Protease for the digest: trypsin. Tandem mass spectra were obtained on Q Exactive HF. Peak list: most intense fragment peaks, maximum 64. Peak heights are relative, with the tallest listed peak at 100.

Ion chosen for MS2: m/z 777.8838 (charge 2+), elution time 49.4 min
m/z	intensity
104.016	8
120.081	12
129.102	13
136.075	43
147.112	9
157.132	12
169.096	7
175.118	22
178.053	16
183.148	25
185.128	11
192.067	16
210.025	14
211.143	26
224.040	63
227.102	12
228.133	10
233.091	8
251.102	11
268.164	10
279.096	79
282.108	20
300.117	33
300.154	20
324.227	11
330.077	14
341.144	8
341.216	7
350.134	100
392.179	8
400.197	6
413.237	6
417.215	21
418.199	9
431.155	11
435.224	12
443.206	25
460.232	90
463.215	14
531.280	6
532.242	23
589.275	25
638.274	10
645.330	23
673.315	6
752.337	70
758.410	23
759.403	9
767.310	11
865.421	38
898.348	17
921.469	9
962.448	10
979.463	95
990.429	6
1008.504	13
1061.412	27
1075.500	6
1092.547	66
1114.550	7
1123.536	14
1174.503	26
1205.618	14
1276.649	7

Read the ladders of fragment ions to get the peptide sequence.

The precursor, m/z 777.8838 with charge state 2+, has neutral mass 1553.753 Da.

The y-ion series, read from the C-terminus, with a start of 19.018 (water plus a proton):
y1 175.118: +156.100 = R
y ion 460.232: +285.114 = a stretch that the mass alone does not identify
y ion 589.275: +129.043 = E
y ion 752.337: +163.062 = Y
y ion 865.421: +113.084 = L/I
y ion 979.463: +114.042 = N
y ion 1092.547: +113.084 = L/I
Taking the last y ion from MH+ leaves 462.21 = a stretch that the mass alone does not identify

b series, N-terminal residue first, counted from a proton (1.007):
b2 279.096: +278.089 = tentatively D + Y, or M + M(+15.99), order unknown
b3 350.134: +71.038 = A
b4 463.215: +113.081 = L/I

What the steps support is <278.089>ALLNLYE<285.114>R; they leave the rest open. Mass does not tell L from I, so L stands for either.

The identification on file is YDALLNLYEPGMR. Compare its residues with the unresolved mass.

- YD: calculated 278.090, observed 278.089
- PGM: calculated 285.115, observed 285.114
Its calculated mass is 1553.755 Da, and the precursor gives 1553.753.

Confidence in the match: almost certain, 99%
Identified fragments:
* 175.12 = y(1)
* 460.23 = y(4)
* 589.28 = y(5)
* 752.34 = y(6)
* 865.42 = y(7)
* 979.46 = y(8)
* 1092.55 = y(9)
* 279.10 = b(2)
* 350.13 = b(3)
* 463.22 = b(4)
* 443.21 = y(4)-NH3
* 673.32 = b(6)-NH3
* 251.10 = a(2)
* 435.22 = a(4)
* 157.13 = internal-AL-CO
* 185.13 = internal-AL
* 227.10 = internal-EP
* 228.13 = internal-LN
* 300.15 = internal-DAL
* 341.22 = internal-LLN
* 413.24 = internal-DALL
* 136.08 = Y immonium